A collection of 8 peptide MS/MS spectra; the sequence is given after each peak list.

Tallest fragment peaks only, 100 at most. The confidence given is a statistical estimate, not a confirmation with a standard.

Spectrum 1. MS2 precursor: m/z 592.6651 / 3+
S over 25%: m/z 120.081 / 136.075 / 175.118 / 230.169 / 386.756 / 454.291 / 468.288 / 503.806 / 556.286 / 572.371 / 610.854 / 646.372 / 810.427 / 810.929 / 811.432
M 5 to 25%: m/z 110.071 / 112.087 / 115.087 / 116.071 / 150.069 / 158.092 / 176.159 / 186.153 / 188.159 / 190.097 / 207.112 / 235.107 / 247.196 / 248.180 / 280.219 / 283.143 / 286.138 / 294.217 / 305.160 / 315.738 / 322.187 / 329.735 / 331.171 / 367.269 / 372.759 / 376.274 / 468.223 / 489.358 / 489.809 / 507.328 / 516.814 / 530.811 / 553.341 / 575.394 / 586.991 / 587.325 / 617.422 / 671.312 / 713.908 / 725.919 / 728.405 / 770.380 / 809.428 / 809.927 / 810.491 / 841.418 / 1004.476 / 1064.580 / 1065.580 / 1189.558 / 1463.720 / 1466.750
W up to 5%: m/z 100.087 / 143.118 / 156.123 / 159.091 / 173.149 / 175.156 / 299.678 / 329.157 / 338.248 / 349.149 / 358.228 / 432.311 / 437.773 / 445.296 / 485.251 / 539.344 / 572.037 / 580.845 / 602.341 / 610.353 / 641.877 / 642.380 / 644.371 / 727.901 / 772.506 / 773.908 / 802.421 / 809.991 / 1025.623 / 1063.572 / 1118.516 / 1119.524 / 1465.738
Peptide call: (tmt)-K(tmt)ANYAVDAYFR
Estimated confidence: 99%
Elemental formula: C77[13C]8H128N18[15N]2O21 | Order not shown by the fragments: none
Peak identities:
175.118  y1
322.187  y2
485.251  y3
556.286  y4
671.312  y5
770.380  y6
841.418  y7
1004.476  y8
1118.516  y9
1189.558  y10
294.217  b1^2
329.735  b2^2
772.506  b3
386.756  b3^2
468.288  b4^2
503.806  b5^2
553.341  b6^2
610.854  b7^2
646.372  b8^2
727.901  b9^2
158.092  y1-NH3
305.160  y2-NH3
468.223  y3-NH3
602.341  b7-NH3^2
586.991  prec-NH3^3
207.112  internal YA-CO
235.107  internal YA
286.138  internal AVD
349.149  internal ANY
112.087  Imm-R-NH3
120.081  Imm-F
136.075  Imm-Y
230.169  intact tag
587.325  prec-NH3^3 iso1
728.405  b9^2 iso1
1119.524  y9 iso1

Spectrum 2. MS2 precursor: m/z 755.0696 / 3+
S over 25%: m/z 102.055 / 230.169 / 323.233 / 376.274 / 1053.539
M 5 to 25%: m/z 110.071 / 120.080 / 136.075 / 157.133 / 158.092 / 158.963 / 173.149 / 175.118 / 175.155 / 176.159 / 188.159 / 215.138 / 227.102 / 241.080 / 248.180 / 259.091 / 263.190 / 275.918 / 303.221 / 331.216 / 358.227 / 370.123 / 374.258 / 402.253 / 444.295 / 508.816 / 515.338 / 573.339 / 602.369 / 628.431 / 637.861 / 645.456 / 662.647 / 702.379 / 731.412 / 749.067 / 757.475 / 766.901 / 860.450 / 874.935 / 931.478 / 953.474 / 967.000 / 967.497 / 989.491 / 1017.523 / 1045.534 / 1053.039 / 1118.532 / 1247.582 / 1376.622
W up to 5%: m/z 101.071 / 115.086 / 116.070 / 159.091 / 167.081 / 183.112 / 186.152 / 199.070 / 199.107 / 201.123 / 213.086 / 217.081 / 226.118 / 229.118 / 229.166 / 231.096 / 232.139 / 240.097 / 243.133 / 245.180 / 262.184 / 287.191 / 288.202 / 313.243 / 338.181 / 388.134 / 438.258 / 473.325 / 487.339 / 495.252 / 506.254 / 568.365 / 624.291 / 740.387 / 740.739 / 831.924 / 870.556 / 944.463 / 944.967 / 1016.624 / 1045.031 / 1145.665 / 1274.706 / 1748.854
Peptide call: (tmt)-TALSEEEEEELELRK(tmt)
Estimated confidence: 99%
Elemental formula: C91[13C]8H165N21[15N]2O36 | Order not shown by the fragments: L11-E12, L13-R14
Peak identities:
376.274  y1
645.456  y3
323.233  y3^2
444.295  y5^2
1016.624  y6
508.816  y6^2
1145.665  y7
573.339  y7^2
1274.706  y8
637.861  y8^2
702.379  y9^2
766.901  y10^2
1748.854  y12
874.935  y12^2
931.478  y13^2
967.000  y14^2
331.216  b1
402.253  b2
515.338  b3
602.369  b4
731.412  b5
860.450  b6
989.491  b7
1118.532  b8
1247.582  b9
1376.622  b10
944.463  b14^2
628.431  y3-NH3
757.475  y4-NH3
870.556  y5-NH3
303.221  a1
374.258  a2
487.339  a3
749.067  prec-H2O^3
183.112  internal LS-H2O
199.070  internal SE-H2O
201.123  internal LS
215.138  internal EL-CO
217.081  internal SE
231.096  internal EE-CO
241.080  internal EE-H2O
243.133  internal EL
259.091  internal EE
370.123  internal EEE-H2O
388.134  internal EEE
102.055  Imm-E
230.169  intact tag
944.967  b14^2 iso1
967.497  y14^2 iso1

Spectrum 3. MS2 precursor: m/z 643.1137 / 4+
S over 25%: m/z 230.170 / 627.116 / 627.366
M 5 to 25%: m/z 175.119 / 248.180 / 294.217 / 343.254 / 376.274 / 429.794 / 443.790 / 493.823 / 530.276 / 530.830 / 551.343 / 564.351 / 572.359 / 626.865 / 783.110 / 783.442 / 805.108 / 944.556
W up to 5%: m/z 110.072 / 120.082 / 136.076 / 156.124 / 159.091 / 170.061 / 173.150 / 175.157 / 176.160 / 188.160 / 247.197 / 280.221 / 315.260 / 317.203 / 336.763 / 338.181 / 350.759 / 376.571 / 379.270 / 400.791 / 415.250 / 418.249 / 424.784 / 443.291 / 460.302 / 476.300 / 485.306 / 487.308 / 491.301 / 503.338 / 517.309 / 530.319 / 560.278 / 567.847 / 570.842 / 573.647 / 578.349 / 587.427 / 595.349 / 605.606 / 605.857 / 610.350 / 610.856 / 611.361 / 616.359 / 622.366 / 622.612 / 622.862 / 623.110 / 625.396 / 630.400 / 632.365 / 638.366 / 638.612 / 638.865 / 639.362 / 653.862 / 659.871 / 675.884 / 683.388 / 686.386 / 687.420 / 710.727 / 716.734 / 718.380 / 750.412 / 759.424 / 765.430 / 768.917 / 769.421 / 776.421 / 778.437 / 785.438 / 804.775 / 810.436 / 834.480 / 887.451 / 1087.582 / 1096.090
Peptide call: (tmt)-K(tmt)LGEM(ox)WSEQSAK(tmt)DK(tmt)
Estimated confidence: 90%
Elemental formula: C102[13C]16H193N23[15N]4O33S | Order not shown by the fragments: Q9-S10
Peak identities:
376.274  y1
491.301  y2
424.784  y3^2
460.302  y4^2
567.847  y6^2
632.365  y7^2
675.884  y8^2
768.917  y9^2
587.427  b1
294.217  b1^2
350.759  b2^2
379.270  b3^2
443.790  b4^2
517.309  b5^2
610.350  b6^2
653.862  b7^2
718.380  b8^2
627.116  prec-CH4SO^4
638.612  prec-H2O^4
638.865  prec-NH3^4
159.091  Imm-W
230.170  intact tag
610.856  b6^2 iso1
627.366  prec-CH4SO^4 iso1
769.421  y9^2 iso1

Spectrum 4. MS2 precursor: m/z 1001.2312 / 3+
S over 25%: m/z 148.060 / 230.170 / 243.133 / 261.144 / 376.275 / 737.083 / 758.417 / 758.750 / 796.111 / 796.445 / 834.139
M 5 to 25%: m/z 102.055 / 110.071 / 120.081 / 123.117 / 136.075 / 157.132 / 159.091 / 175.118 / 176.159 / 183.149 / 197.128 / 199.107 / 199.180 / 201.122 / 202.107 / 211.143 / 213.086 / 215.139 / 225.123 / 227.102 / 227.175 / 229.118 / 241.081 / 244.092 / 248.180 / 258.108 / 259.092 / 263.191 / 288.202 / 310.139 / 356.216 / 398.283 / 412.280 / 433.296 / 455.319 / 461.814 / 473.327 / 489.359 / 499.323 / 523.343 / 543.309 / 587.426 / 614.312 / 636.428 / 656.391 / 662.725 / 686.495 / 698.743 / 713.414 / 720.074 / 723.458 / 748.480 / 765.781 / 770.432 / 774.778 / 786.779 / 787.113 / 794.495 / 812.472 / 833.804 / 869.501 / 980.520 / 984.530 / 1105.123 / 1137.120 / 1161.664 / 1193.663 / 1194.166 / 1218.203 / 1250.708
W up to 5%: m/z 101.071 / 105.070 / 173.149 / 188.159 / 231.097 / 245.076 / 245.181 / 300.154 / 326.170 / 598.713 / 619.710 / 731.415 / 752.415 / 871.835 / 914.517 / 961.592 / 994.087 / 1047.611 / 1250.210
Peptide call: (tmt)-K(tmt)VHVTK(tmt)DM(ox)TLEGDDLILEIE
Estimated confidence: 90%
Elemental formula: C124[13C]12H228N27[15N]3O42S | Order not shown by the fragments: T5-D7, M8-D14, L17-E18
Peak identities:
148.060  y1
261.144  y2
587.426  b1
686.495  b2
412.280  b3^2
461.814  b4^2
748.480  b7^2
1137.120  b14^2
1193.663  b15^2
1250.210  b16^2
243.133  y2-H2O
102.055  Imm-E
110.071  Imm-H
230.170  intact tag
1194.166  b15^2 iso1
1250.708  b16^2 iso1

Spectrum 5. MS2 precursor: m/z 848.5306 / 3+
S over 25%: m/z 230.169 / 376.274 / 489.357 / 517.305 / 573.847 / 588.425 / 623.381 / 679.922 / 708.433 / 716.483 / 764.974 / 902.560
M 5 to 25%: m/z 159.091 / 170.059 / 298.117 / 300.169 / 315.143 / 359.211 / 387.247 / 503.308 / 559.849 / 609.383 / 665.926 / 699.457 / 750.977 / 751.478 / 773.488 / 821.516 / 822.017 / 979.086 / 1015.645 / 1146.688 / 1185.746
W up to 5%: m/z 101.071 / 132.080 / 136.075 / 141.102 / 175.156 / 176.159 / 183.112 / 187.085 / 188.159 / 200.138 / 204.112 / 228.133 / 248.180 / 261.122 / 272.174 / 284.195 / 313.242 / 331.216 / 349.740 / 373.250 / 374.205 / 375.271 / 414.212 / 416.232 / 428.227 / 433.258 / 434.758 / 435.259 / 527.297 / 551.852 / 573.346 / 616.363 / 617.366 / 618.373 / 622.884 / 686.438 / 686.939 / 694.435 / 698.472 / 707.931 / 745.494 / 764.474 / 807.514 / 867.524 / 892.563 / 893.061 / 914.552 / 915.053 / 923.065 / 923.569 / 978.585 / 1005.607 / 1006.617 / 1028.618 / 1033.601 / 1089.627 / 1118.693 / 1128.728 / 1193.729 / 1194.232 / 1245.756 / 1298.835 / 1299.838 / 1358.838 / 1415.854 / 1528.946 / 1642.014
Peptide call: (tmt)-EGK(tmt)PYLVLGLLWQVIK(tmt)
Estimated confidence: 99%
Elemental formula: C115[13C]12H206N23[15N]3O27 | Order not shown by the fragments: P4-Y5
Peak identities:
376.274  y1
489.357  y2
588.425  y3
716.483  y4
902.560  y5
1015.645  y6
1128.728  y7
1185.746  y8
1298.835  y9
699.457  y10^2
359.211  b1
416.232  b2
773.488  b3
387.247  b3^2
1033.601  b5
517.305  b5^2
1146.688  b6
573.847  b6^2
1245.756  b7
623.381  b7^2
1358.838  b8
679.922  b8^2
1415.854  b9
708.433  b9^2
1528.946  b10
764.974  b10^2
1642.014  b11
821.516  b11^2
914.552  b12^2
978.585  b13^2
698.472  y4-H2O
331.216  a1
745.494  a3
1005.607  a5
1118.693  a6
200.138  internal QV-CO
228.133  internal QV
261.122  internal PY
272.174  internal LW-CO
284.195  internal LGL
300.169  internal LW
315.143  internal WQ
374.205  internal PYL
414.212  internal WQV
428.227  internal LWQ
527.297  internal LWQV
101.071  Imm-Q
136.075  Imm-Y
159.091  Imm-W
230.169  intact tag
822.017  b11^2 iso1
915.053  b12^2 iso1
979.086  b13^2 iso1
1006.617  a5 iso1
1299.838  y9 iso1

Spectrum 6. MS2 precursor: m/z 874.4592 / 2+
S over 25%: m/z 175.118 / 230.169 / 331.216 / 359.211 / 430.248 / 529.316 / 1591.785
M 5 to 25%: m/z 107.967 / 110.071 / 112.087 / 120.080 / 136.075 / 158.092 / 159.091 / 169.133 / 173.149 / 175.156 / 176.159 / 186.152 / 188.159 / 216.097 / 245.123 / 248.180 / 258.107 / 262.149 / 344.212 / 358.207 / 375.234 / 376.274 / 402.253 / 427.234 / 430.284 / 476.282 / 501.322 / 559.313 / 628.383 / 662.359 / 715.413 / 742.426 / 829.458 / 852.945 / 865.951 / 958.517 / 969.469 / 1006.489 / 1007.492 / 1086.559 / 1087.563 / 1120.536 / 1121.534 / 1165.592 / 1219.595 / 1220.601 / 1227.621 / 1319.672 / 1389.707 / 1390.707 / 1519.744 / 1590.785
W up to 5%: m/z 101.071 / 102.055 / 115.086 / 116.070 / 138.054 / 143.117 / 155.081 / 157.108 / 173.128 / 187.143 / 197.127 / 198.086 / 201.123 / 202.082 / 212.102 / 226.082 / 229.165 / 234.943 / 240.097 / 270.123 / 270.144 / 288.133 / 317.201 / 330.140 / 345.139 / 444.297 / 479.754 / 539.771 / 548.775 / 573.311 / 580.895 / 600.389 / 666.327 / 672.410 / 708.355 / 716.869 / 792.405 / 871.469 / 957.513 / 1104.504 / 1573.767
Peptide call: (tmt)-EAVVNSQEWTLSR
Estimated confidence: 99%
Elemental formula: C73[13C]4H123N20[15N]O25 | Order not shown by the fragments: none
Peak identities:
175.118  y1
262.149  y2
375.234  y3
476.282  y4
662.359  y5
1006.489  y8
1120.536  y9
1219.595  y10
1389.707  y12
359.211  b1
430.248  b2
529.316  b3
628.383  b4
742.426  b5
829.458  b6
957.513  b7
1086.559  b8
157.108  y1-H2O
158.092  y1-NH3
245.123  y2-NH3
358.207  y3-NH3
331.216  a1
402.253  a2
501.322  a3
600.389  a4
865.951  prec-NH3^2
173.128  internal LS-CO
198.086  internal SQ-H2O
201.123  internal LS
202.082  internal NS
216.097  internal SQ
240.097  internal QE-H2O
258.107  internal QE
270.123  internal WT-H2O
288.133  internal WT
330.140  internal NSQ
345.139  internal SQE
101.071  Imm-Q
102.055  Imm-E
112.087  Imm-R-NH3
159.091  Imm-W
230.169  intact tag

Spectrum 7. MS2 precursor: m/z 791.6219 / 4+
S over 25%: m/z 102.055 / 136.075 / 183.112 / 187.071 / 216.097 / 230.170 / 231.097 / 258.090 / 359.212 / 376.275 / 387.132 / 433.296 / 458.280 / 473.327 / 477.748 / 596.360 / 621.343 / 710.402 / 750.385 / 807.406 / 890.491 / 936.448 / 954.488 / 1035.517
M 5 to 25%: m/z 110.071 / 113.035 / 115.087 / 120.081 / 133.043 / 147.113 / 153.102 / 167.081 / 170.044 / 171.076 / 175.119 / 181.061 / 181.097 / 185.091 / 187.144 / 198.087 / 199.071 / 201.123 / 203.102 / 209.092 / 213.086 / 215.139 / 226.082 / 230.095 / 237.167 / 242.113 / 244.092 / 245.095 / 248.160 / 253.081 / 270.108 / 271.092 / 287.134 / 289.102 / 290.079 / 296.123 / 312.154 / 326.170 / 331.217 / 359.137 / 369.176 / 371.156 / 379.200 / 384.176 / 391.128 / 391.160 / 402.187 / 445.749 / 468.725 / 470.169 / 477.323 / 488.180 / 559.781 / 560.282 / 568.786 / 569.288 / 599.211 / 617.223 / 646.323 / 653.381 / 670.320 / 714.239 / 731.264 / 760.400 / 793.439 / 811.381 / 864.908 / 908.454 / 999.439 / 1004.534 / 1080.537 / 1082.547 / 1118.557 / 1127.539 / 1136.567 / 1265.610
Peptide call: (tmt)-EVYEGEVTELTPC(cam)ETENPM(ox)GGYGK(tmt)
Estimated confidence: 99%
Elemental formula: C130[13C]8H213N29[15N]2O49S2 | Order not shown by the fragments: L10-N17, P18-M19
Peak identities:
376.275  y1
433.296  y2
596.360  y3
653.381  y4
710.402  y5
954.488  y7
477.748  y7^2
359.212  b1
458.280  b2
621.343  b3
750.385  b4
807.406  b5
936.448  b6
1035.517  b7
1136.567  b8
1265.610  b9
793.439  y6-CH4SO
890.491  y7-CH4SO
445.749  y7-CH4SO^2
1004.534  y8-CH4SO
1118.557  b8-H2O
331.217  a1
908.454  a6
359.137  internal TPC(cam)
387.132  internal PC(cam)E
391.128  internal C(cam)ET
488.180  internal TPC(cam)E
617.223  internal PC(cam)ETE
731.264  internal PC(cam)ETEN
102.055  Imm-E
133.043  Imm-C(cam)
136.075  Imm-Y
230.170  intact tag

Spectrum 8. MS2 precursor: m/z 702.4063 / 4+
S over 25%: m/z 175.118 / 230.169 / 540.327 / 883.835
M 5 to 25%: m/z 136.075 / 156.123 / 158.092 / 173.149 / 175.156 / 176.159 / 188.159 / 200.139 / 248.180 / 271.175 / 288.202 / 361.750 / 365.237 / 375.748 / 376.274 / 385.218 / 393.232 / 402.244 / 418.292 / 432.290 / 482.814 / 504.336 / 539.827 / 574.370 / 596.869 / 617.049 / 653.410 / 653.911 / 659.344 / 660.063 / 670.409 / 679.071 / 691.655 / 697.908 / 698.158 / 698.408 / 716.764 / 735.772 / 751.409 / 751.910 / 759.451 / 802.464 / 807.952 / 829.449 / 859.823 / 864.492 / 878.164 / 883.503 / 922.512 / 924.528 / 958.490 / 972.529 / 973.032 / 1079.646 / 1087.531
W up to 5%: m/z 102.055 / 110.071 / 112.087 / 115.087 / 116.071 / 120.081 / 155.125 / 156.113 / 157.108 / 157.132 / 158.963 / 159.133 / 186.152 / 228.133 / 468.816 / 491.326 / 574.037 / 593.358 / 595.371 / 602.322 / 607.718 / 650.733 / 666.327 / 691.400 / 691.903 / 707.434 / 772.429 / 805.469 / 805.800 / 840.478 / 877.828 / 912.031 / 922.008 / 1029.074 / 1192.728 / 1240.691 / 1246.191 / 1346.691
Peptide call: (tmt)-YK(tmt)ITDIIGK(tmt)EEGLGAENLR
Estimated confidence: 99%
Elemental formula: C117[13C]12H215N28[15N]3O37 | Order not shown by the fragments: G8-K9
Peak identities:
175.118  y1
288.202  y2
402.244  y3
602.322  y5
659.344  y6
772.429  y7
829.449  y8
958.490  y9
1087.531  y10
751.409  y12^2
807.952  y13^2
864.492  y14^2
922.008  y15^2
972.529  y16^2
1029.074  y17^2
805.469  y18^3
393.232  b1
375.748  b2^2
432.290  b3^2
482.814  b4^2
1079.646  b5
540.327  b5^2
1192.728  b6
596.869  b6^2
653.410  b7^2
574.037  b9^3
617.049  b10^3
660.063  b11^3
679.071  b12^3
716.764  b13^3
735.772  b14^3
759.451  b15^3
802.464  b16^3
840.478  b17^3
157.108  y1-H2O
158.092  y1-NH3
271.175  y2-NH3
385.218  y3-NH3
365.237  a1
697.908  prec-H2O^4
698.158  prec-NH3^4
200.139  internal NL-CO
228.133  internal NL
102.055  Imm-E
112.087  Imm-R-NH3
136.075  Imm-Y
230.169  intact tag
574.370  b9^3 iso1
653.911  b7^2 iso1
698.408  prec-NH3^4 iso1
751.910  y12^2 iso1
805.800  y18^3 iso1
922.512  y15^2 iso1
973.032  y16^2 iso1

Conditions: Biological source: Mus musculus. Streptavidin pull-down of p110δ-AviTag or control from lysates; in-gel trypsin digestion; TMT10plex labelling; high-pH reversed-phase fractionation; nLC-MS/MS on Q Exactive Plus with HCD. The sample: material: CD4+ T cell blasts; extract: streptavidin affinity purification; mixed: p110δ-AviTag vs control pull-down, unstimulated vs TCR-stimulated. Proteins were digested with trypsin. Acquisition details: instrument Q Exactive Plus, fragmentation HCD.